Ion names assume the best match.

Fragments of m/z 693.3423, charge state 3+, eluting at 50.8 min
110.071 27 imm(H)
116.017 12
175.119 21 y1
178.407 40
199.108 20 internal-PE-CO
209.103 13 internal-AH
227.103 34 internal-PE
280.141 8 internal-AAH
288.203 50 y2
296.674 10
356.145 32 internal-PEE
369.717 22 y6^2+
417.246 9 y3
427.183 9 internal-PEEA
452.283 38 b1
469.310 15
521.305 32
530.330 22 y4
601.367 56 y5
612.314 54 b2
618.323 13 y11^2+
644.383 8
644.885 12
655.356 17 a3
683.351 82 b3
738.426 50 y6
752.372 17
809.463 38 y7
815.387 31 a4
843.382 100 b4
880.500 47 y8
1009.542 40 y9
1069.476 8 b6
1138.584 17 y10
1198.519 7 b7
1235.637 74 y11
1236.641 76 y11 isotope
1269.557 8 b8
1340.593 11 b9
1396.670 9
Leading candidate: [TMTpro]-FC[Carbamidomethyl]AC[Carbamidomethyl]PEEAAHALELR (99%)
Elemental formula: C83[13C]7H141N23[15N]2O27S2
Share of listed intensity explained: 87%
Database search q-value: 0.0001
Taxon: Homo sapiens
Measured neutral mass: 2077.005 Da
Order taken from the database: none

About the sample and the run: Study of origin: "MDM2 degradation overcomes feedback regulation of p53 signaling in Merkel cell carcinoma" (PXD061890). Biological source: Homo sapiens. Cells lysed in 8 M urea/EPPS, reduced (TCEP), alkylated (iodoacetamide), methanol-chloroform precipitated, trypsin digested, TMT labelled and fractionated; analysed on Orbitrap Fusion Lumos. Proteolysis: trypsin. Spectra from Orbitrap Fusion Lumos, fragmentation method HCD.